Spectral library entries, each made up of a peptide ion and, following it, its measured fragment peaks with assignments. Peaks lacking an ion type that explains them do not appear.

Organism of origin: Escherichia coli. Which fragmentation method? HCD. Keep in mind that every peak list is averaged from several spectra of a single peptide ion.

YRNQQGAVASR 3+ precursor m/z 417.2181
  {87.056, 73} = Imm-N
  {101.071, 557} = Imm-Q
  {112.087, 68} = Imm-R-NH3
  {129.066, 155} = int GA
  {136.076, 769} = Imm-Y
  {158.092, 104} = y1-NH3
  {175.119, 598} = y1
  {228.134, 202} = int GAV
  {245.124, 128} = y2-NH3
  {262.150, 187} = y2
  {273.126, 99} = b4-NH3++
  {281.640, 339} = b4++
  {303.144, 109} = b2-NH3
  {316.162, 71} = y3-NH3
  {320.171, 82} = b2
  {333.187, 999} = y3
  {432.259, 825} = y4
  {434.213, 142} = b3
  {503.293, 309} = y5
  {560.315, 820} = y6
  {562.271, 278} = b4
  {671.348, 83} = y7-NH3
  {801.361, 104} = b7-NH3
How sure: confident, 99%

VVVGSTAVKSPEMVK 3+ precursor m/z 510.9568
  {129.103, 665} = y1-H2O
  {130.087, 207} = y1-NH3
  {147.114, 367} = y1
  {171.150, 999} = a2
  {199.145, 400} = b2
  {226.120, 60} = int VGS-H2O
  {228.173, 37} = y2-H2O
  {244.131, 47} = int VGS
  {246.183, 131} = y2
  {317.148, 70} = int GSTA
  {377.224, 60} = y3
  {545.311, 73} = y10++
  {588.823, 75} = y11++
  {603.322, 106} = y5
  {608.324, 39} = y12-H2O++
  {617.333, 253} = y12++
  {666.868, 420} = y13++
  {690.353, 176} = y6
  {716.408, 59} = y14++
  {818.450, 203} = y7
  {917.519, 129} = y8
  {988.549, 86} = y9
  {1089.596, 38} = y10
  {1233.662, 41} = y12
How sure: confident, 99%

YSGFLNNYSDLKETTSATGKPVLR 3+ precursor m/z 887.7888
  {120.081, 373} = Imm-F
  {136.076, 999} = Imm-Y
  {175.119, 346} = y1
  {177.102, 125} = int GF-CO
  {186.124, 69} = int GK
  {200.139, 59} = int LN-CO
  {205.098, 136} = int GF
  {223.107, 391} = a2
  {228.134, 82} = int LN
  {229.093, 77} = int NN
  {233.092, 111} = b2-H2O
  {251.102, 356} = b2
  {288.203, 64} = y2
  {290.113, 431} = b3-H2O
  {292.129, 327} = int SGF
  {308.123, 333} = b3
  {318.181, 73} = int GFL
  {392.157, 64} = int NNY
  {405.212, 174} = int SGFL
  {427.197, 639} = a4
  {455.191, 243} = b4
  {464.783, 87} = y9++
  {484.324, 671} = y4
  {515.306, 76} = y10++
  {540.284, 165} = a5
  {550.266, 63} = b5-H2O
  {568.276, 113} = b5
  {612.420, 80} = y5
  {630.349, 105} = y12++
  {665.297, 77} = b6-NH3
  {669.440, 387} = y6
  {682.320, 75} = b6
  {694.400, 163} = y13++
  {750.938, 238} = y14++
  {770.488, 462} = y7
  {779.334, 124} = b7-NH3
  {804.427, 156} = y22+++
  {808.460, 113} = y15++
  {833.437, 128} = y23+++
  {841.532, 265} = y8
  {851.968, 465} = y16++
  {881.790, 81} = precursor-H2O+++
  {882.117, 189} = precursor-NH3+++
  {928.559, 414} = y9
  {933.503, 390} = y17++
  {982.014, 102} = y18-NH3++
  {990.525, 433} = y18++
  {1029.610, 302} = y10
  {1038.539, 86} = y19-H2O++
  {1039.033, 270} = y19-NH3++
  {1047.544, 963} = y19++
  {1095.578, 154} = y20-NH3++
  {1104.093, 605} = y20++
  {1130.656, 323} = y11
  {1206.139, 323} = y22++
  {1249.650, 187} = y23++
  {1259.693, 369} = y12
  {1387.788, 127} = y13
  {1702.932, 55} = y16
How sure: confident, 99%

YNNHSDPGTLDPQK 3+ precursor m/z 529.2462
  {110.072, 296} = Imm-H
  {129.102, 204} = y1-H2O
  {130.086, 85} = y1-NH3
  {136.076, 999} = Imm-Y
  {147.113, 127} = y1
  {256.129, 56} = int PGT
  {258.144, 64} = y2-NH3
  {270.108, 102} = int DPG
  {275.171, 40} = y2
  {278.113, 38} = b2
  {340.125, 47} = int HSD
  {372.224, 759} = y3
  {454.167, 56} = int NHSD
  {487.250, 119} = y4
  {600.334, 86} = y5
  {701.383, 49} = y6
  {713.263, 38} = b6-H2O
  {714.249, 45} = b6-NH3
  {731.273, 253} = b6
  {758.403, 54} = y7
  {855.457, 49} = y8
  {885.347, 41} = b8
How sure: confident, 99%